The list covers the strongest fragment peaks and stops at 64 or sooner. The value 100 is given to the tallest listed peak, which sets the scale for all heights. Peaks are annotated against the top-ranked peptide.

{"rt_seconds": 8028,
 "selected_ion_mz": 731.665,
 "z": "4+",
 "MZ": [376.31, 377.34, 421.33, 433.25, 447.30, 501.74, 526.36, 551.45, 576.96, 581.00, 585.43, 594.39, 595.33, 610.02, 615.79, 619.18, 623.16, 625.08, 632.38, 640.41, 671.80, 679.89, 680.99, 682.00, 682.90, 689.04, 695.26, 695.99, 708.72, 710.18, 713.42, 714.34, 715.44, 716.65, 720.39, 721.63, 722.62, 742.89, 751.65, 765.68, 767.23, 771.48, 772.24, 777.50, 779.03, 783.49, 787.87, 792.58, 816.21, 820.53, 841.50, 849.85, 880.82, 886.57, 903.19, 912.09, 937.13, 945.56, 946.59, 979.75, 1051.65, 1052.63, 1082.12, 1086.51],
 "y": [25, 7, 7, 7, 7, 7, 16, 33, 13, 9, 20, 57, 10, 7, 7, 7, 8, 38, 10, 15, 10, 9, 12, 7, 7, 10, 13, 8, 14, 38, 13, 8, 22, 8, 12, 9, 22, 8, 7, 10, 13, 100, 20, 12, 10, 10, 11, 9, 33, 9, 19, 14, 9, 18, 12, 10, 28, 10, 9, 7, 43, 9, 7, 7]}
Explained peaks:
y9 841.50
y9++ 421.33
y11 1051.65
y11++ 526.36
y12++ 576.96
y19++ 912.09
b4 594.39
b8++ 501.74
b9++ 551.45
b13++ 779.03
b16++ 886.57
b17++ 937.13
b4 isotope 595.33
y11 isotope 1052.63
Peptide candidates: {"[+229.1629]-GHAVPPTLVPLMNGSATPLPTALGLGGR": "probable, 90%"}
PTMs: a TMT 6/10/11-plex tag on the N-terminus
Theoretical neutral mass: 2922.6316 Da
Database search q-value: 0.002
Precursor neutral mass: 2922.631 Da

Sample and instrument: The sample was taken from Homo sapiens. The sample: fraction: 2. Digestion enzyme: trypsin. The spectra come from Orbitrap Fusion Lumos, and fragmentation was by CID. Expect fragment mass errors of up to 0.5 m/z.